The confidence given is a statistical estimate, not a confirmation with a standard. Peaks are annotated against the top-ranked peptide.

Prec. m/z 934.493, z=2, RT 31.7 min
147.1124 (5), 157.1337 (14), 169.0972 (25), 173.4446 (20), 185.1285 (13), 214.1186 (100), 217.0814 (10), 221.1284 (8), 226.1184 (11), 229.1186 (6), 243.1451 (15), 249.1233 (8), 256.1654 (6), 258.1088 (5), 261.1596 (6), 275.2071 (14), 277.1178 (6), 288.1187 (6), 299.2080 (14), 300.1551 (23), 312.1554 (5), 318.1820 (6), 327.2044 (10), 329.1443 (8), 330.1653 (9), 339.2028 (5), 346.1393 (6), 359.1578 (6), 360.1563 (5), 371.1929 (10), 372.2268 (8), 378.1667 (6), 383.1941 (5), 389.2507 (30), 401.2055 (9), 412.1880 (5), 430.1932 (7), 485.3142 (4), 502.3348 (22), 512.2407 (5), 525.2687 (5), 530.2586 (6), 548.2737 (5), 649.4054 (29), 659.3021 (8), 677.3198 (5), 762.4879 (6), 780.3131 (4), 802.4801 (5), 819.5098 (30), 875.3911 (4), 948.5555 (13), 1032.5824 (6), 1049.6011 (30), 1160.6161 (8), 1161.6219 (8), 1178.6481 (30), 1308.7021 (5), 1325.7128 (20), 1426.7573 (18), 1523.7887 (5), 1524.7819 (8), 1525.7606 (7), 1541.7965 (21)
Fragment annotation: 147.11 = y1+; 275.21 = y2+; 389.25 = y3+; 502.33 = y4+; 649.41 = y5+; 762.49 = y6+; 819.51 = y7+; 948.56 = y8+; 1049.60 = y9+; 1178.65 = y10+; 1325.71 = y11+; 1426.76 = y12+; 1541.80 = y13+; 214.12 = b3+; 327.20 = b4+; 372.23 = y3-NH3+; 485.31 = y4-NH3+; 802.48 = y7-NH3+; 1032.58 = y9-NH3+; 1161.62 = y10-NH3+; 1523.79 = y13-H2O+; 525.27 = b6-H2O+; 299.21 = a4+; 157.13 = internal-AL-CO; 185.13 = internal-AL; 217.08 = internal-DT; 221.13 = internal-TF-CO; 229.12 = internal-LD; 243.15 = internal-NK; 249.12 = internal-TF; 256.17 = internal-AAL; 261.16 = internal-LF; 277.12 = internal-FE; 288.12 = internal-TEG; 300.16 = internal-ALD; 312.16 = internal-LDT-H2O; 318.18 = internal-GLF; 330.17 = internal-LDT; 360.16 = internal-TFE-H2O; 371.19 = internal-AALD; 378.17 = internal-TFE; 401.21 = internal-ALDT; 1524.78 = y13-H2O+ iso1
Sequence: AAALDTFETEGLFLNKK
Est. probability: 0.99
Also possible: none
Chemical formula: C85H134N20O27 | Explained intensity: 79% | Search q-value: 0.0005

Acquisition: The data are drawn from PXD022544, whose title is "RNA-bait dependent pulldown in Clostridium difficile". organism=Clostridioides difficile 630. Bait RNAs coupled to adaptor-biotin streptavidin Dynabeads M-270; lysate applied, washed, eluted with LDS sample buffer; LC-MS/MS on Orbitrap Fusion. Sample conditions: strain: 630; material: cell lysate; extract: RNA-bait pull-down eluate (streptavidin beads). Protease used: trypsin. Measured on Orbitrap Fusion (HCD).